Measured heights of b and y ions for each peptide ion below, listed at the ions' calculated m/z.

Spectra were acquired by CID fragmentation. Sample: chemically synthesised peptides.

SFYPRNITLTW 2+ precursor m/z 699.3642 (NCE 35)
205.097:0.09 [y1]
235.108:0.06 [b2]
306.145:0.64 [y2]
326.166:0.01 [b5++]
383.188:0.01 [b6++]
398.171:0.13 [b3]
419.229:0.06 [y3]
452.256:0.01 [y7++]
490.253:0.02 [b8++]
495.224:0.02 [b4]
500.782:0.06 [y8++]
520.277:0.10 [y4]
546.795:0.07 [b9++]
582.314:0.45 [y9++]
597.319:0.85 [b10++]
633.361:0.02 [y5]
651.325:0.05 [b5]
655.848:0.01 [y10++]
747.404:0.02 [y6]
765.368:0.02 [b6]
878.452:0.28 [b7]
903.505:0.02 [y7]
979.500:0.22 [b8]
1000.557:0.49 [y8]
1092.584:1.00 [b9]
1163.621:0.07 [y9]
1193.631:0.49 [b10]

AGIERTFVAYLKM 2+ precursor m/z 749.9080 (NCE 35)
242.150:0.04 [b3]
278.153:0.09 [y2]
371.193:0.01 [b4]
388.208:0.01 [b7++]
391.237:0.05 [y3]
436.241:0.01 [y7++]
437.743:0.01 [b8++]
473.261:0.02 [b9++]
527.294:0.02 [b5]
554.301:0.09 [y4]
554.793:0.09 [b10++]
564.815:0.01 [y9++]
611.335:0.03 [b11++]
625.338:0.08 [y5]
628.341:0.02 [b6]
629.337:0.02 [y10++]
675.382:0.05 [b12++]
714.389:0.03 [y12++]
724.406:0.02 [y6]
775.410:0.04 [b7]
871.475:0.01 [y7]
874.478:0.23 [b8]
945.515:0.36 [b9]
972.522:0.03 [y8]
1108.579:0.53 [b10]
1128.623:0.02 [y9]
1221.663:1.00 [b11]
1257.666:0.01 [y10]
1349.758:0.01 [b12]
1370.750:0.01 [y11]

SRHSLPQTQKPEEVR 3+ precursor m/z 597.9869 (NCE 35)
175.119:0.02 [y1]
191.103:0.01 [b3++]
202.119:0.01 [y3++]
244.140:0.09 [b2]
274.187:0.50 [y2]
291.161:0.03 [b5++]
315.166:0.04 [y5++]
379.214:0.04 [y6++]
381.199:0.03 [b3]
403.717:0.12 [b7++]
443.243:0.01 [y7++]
454.241:0.06 [b8++]
468.231:0.10 [b4]
493.767:0.08 [y8++]
518.270:0.17 [b9++]
581.315:0.94 [b5]
582.318:0.54 [b10++]
606.323:0.09 [y10++]
629.325:1.00 [y5]
662.865:0.06 [y11++]
678.368:0.03 [b6]
695.365:0.05 [b12++]
706.381:0.07 [y12++]
757.420:0.21 [y6]
759.887:0.70 [b13++]
774.910:0.11 [y13++]
806.427:0.16 [b7]
809.421:0.09 [b14++]
852.961:0.01 [y14++]
885.479:0.07 [y7]
907.474:0.05 [b8]
986.527:0.10 [y8]
1035.533:0.13 [b9]
1114.585:0.01 [y9]
1163.628:0.02 [b10]
1211.638:0.01 [y10]
1260.681:0.01 [b11]
1324.722:0.01 [y11]